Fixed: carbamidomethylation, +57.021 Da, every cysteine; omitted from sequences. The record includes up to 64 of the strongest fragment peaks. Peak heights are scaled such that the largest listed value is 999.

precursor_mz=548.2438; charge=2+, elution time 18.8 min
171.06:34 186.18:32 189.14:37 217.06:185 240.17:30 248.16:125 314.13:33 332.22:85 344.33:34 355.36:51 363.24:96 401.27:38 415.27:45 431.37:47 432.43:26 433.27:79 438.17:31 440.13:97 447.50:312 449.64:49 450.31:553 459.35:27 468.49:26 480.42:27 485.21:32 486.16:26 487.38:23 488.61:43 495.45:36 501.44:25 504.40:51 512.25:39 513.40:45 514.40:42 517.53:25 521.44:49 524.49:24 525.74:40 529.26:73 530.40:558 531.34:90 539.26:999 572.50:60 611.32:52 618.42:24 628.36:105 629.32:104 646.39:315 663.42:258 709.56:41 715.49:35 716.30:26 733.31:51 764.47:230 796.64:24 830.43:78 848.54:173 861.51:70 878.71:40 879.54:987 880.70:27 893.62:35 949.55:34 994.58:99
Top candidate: TDDTNVSDTK, almost certain
Elemental formula: C42H70N12O22 | Calculated monoisotopic mass: 1094.4728 Da | Precursor mass error: +0.3 ppm | Intensity explained: 66% | Backbone bonds with an ion: 8 of 9 | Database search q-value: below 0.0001
What each peak is: 189.14: a2 | 217.06: b2 | 248.16: y2 | 314.13: b3-18 | 332.22: b3 | 363.24: y3 | 415.27: b4-18 | 440.13: y8(2+) | 450.31: y4 | 529.26: b5-18 | 539.26: precursor-18(2+) | 628.36: b6-18 | 646.39: b6 | 663.42: y6 | 733.31: b7 | 764.47: y7 | 830.43: b8-18 | 848.54: b8 | 861.51: y8-18 | 879.54: y8 | 880.70: y8 M+1 | 949.55: b9 | 994.58: y9

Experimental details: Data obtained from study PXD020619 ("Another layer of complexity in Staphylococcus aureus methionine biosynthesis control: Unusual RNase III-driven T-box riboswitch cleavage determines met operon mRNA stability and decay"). Sample species: Staphylococcus aureus subsp. aureus str. Newman. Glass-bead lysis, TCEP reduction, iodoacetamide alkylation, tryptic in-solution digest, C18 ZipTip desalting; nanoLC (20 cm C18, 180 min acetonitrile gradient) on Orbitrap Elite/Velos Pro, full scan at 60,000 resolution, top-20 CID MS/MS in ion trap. The protein sample was treated with trypsin for digestion. The fragments were produced by CID. Fragments were measured at unit resolution, so match them within 0.5 m/z.